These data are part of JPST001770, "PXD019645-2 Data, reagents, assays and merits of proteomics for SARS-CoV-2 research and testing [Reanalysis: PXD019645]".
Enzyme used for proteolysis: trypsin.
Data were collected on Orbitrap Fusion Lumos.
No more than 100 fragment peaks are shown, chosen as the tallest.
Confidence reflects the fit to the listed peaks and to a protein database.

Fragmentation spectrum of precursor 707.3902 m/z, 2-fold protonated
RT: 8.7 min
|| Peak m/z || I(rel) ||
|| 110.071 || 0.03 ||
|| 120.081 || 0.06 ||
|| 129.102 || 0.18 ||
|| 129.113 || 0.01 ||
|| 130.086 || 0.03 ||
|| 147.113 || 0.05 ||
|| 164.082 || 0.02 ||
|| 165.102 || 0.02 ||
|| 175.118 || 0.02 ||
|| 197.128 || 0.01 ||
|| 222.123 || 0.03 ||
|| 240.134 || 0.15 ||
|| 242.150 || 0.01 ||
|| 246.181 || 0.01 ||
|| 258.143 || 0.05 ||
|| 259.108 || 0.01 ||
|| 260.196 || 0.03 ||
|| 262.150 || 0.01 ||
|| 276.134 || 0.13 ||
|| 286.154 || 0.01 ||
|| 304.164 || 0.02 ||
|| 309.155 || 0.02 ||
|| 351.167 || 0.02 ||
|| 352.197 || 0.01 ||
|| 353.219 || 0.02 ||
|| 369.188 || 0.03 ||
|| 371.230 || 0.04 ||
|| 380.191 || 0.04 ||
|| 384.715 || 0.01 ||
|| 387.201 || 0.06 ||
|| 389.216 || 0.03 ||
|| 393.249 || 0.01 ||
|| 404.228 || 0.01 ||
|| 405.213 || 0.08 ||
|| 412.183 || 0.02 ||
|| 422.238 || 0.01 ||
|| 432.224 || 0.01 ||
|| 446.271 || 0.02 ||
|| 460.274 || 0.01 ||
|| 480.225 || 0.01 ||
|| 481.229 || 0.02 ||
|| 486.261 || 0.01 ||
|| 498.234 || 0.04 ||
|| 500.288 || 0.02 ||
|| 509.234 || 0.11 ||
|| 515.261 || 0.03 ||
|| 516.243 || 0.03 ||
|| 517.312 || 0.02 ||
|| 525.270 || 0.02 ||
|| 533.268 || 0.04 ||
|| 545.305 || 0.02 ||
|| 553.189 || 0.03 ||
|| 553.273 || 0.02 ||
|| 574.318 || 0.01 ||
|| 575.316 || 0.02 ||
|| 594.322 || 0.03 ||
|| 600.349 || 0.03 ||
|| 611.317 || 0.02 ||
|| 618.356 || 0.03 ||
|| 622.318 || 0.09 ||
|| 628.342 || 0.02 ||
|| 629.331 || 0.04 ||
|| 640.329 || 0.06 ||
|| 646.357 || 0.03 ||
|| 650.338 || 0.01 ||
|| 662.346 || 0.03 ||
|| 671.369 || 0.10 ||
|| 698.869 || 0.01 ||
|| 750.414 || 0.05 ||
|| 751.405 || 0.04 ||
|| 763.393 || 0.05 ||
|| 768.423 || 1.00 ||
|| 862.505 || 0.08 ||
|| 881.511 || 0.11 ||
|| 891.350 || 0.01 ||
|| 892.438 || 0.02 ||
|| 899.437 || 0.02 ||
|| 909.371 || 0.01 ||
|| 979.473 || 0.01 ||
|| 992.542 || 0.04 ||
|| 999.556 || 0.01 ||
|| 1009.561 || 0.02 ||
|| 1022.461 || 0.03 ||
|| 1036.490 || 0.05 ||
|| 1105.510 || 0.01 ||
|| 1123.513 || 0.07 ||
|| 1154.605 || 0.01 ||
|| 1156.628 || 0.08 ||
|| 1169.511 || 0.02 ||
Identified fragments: immonium F 120.081, y1-H2O 129.102, y1-NH3 130.086, y1 147.113, b2-H2O 240.134, int QI 242.150, b2 258.143, y2 260.196, int FQ 276.134, int PPN 309.155, y3-H2O 371.230, int PPNA 380.191, y7 2+ 384.715, b3-H2O 387.201, int FQI 389.216, int KFQ 404.228, b3 405.213, int PNAE 412.183, int IPPN 422.238, y4 460.274, int PPNAE 509.234, b4-H2O 515.261, b4-NH3 516.243, int KFQI 517.312, b4 533.268, y5 574.318, a5 618.356, int PPNAEL 622.318, b5-H2O 628.342, b5-NH3 629.331, b5 646.357, y6 671.369, precursor-NH3 2+ 698.869, y7-H2O 750.414, y7-NH3 751.405, y7 768.423, y8 881.511, y9-NH3 992.542, y9 1009.561, y10 1156.628
Best match: EKFQIPPNAELK, 0.99
Molecular formula: C65H104N16O19; Calculated monoisotopic mass: 1412.7664 Da; Backbone bonds with an ion: 9 of 11; Precursor neutral mass: 1412.766 Da